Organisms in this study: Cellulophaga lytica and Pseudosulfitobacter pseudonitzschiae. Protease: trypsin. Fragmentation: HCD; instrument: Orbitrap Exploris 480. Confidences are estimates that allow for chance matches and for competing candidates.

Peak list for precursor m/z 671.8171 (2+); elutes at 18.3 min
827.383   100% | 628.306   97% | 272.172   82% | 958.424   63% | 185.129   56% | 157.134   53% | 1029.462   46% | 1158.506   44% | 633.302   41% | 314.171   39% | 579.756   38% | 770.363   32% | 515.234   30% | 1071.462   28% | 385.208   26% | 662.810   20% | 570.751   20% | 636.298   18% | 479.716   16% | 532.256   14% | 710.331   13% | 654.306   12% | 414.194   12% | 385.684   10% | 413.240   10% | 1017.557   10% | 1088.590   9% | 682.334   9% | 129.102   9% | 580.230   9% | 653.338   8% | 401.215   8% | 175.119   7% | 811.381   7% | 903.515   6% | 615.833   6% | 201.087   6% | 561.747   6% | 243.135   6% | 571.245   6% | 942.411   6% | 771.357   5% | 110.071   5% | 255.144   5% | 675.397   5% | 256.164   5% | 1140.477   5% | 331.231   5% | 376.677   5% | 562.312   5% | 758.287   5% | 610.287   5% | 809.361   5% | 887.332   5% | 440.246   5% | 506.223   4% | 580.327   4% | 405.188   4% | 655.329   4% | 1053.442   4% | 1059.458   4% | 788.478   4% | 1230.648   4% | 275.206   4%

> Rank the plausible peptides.
ALEAMGHTMEPR - 0.99

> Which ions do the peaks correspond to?
- y1, 175.119
- y2, 272.172
- y3, 401.215
- y4, 532.256
- y5, 633.302
- y6, 770.363
- y6^2, 385.684
- y7, 827.383
- y7^2, 414.194
- y8, 958.424
- y8^2, 479.716
- y9, 1029.462
- y9^2, 515.234
- y10, 1158.506
- y10^2, 579.756
- y11^2, 636.298
- b2, 185.129
- b3, 314.171
- b4, 385.208
- b7, 710.331
- b8, 811.381
- b9, 942.411
- b10, 1071.462
- y2-17, 255.144
- y6-18^2, 376.677
- y7-18^2, 405.188
- y10-18^2, 570.751
- y10-17^2, 571.245
- b10-18, 1053.442
- a2, 157.134
- a7, 682.334
- parent-18^2, 662.810
- internal EA, 201.087
- internal LE, 243.135
- imm(H), 110.071

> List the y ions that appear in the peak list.
y1, y2, y3, y4, y5, y6, y7, y8, y9, y10 and y11.

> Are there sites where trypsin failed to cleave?
No.